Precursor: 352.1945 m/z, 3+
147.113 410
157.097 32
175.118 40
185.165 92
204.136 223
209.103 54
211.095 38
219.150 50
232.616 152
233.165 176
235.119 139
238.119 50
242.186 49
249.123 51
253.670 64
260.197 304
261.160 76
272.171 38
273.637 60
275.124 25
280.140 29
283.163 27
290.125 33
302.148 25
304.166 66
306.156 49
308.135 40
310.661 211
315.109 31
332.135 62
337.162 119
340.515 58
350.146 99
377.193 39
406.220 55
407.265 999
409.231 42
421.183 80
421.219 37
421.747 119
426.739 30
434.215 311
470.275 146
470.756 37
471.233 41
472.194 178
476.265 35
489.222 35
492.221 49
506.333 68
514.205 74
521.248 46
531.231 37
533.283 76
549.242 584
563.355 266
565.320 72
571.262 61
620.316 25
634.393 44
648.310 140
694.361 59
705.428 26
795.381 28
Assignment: DPHAAGVFLK, very high, 99%
Theoretical neutral mass: 1053.5607 Da
Precursor mass error: +0.9 ppm
Explained intensity: 75%
Bonds covered: 9 of 9
Protein match: HTH La-type RNA-binding domain-containing protein (TGME49_268950, S8G965)
Residues: 196-205
Organism: Toxoplasma gondii
Observed mass: 1053.562 Da
Fragment ions: y1 (147.113), y2 (260.197), y3 (407.265), y3^2+ (204.136), y4 (506.333), y4^2+ (253.670), y5 (563.355), y6 (634.393), y7 (705.428), y8^2+ (421.747), y9^2+ (470.275), b3 (350.146), b4 (421.183), b4^2+ (211.095), b5 (492.221), b6 (549.242), b6^2+ (275.124), b7 (648.310), b8 (795.381), y2-H2O (242.186), b3-H2O (332.135), b6-H2O (531.231), a6 (521.248), a7 (620.316), internal GV (157.097), internal HA (209.103), internal FL-CO (233.165), internal PH (235.119), internal FL (261.160), internal HAA (280.140), internal GVF (304.166), internal PHA (306.156), internal HAAG (337.162), internal PHAA (377.193), internal PHAAG (434.215), internal PHAAGV (533.283)

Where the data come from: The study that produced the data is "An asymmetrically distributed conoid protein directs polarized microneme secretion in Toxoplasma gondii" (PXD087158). The biological material was derived from Toxoplasma gondii ME49. Proteins were cut into peptides with trypsin.